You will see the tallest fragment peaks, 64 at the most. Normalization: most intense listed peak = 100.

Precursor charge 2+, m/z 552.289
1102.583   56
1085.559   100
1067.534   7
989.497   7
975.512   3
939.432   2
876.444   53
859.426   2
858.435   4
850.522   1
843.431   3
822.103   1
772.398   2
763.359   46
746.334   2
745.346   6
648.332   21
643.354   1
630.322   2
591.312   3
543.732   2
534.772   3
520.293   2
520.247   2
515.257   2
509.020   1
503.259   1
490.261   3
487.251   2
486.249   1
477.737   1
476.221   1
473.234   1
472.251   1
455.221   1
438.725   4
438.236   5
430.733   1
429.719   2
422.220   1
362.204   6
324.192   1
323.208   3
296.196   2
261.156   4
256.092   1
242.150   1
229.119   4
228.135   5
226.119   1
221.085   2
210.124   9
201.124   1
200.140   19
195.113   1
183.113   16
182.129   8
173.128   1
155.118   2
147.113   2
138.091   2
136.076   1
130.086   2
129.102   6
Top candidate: QVIDGTQTNK - 99%
Formula: C45H78N14O18; Intensity explained: 47%; Backbone bonds with an ion: 9 of 9; Order taken from the database: none
Labelled peaks: 129.10 [y1-H2O+]; 130.09 [y1-NH3+]; 147.11 [y1+]; 200.14 [a2+]; 201.12 [internal ID-CO]; 210.12 [b2-H2O+]; 228.14 [b2+]; 229.12 [internal ID]; 261.16 [y2+]; 323.21 [b3-H2O+]; 324.19 [b3-NH3+]; 362.20 [y3+]; 429.72 [y8-H2O++]; 438.24 [b4-H2O+]; 438.73 [y8++]; 472.25 [y4-H2O+]; 473.23 [y4-NH3+]; 490.26 [y4+]; 591.31 [y5+]; 630.32 [y6-H2O+]; 648.33 [y6+]; 745.35 [y7-H2O+]; 746.33 [y7-NH3+]; 763.36 [y7+]; 858.44 [y8-H2O+]; 876.44 [y8+]; 975.51 [y9+]
Probably mixed in: RQETKEAQL (2+, m/z 551.80): 515.26 [b4+]; 643.35 [b5+]; 772.40 [b6+]; 843.43 [b7+]

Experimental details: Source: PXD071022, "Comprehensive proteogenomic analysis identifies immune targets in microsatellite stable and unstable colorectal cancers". Source species: Homo sapiens. Sample details: material: primary tumor tissue (colon); clinical group: gastrointestinal stromal tumor; extract: HLA class I peptides (W6/32 immunoprecipitation). No protease was used to prepare these peptides. Instrument used: Orbitrap Ascend.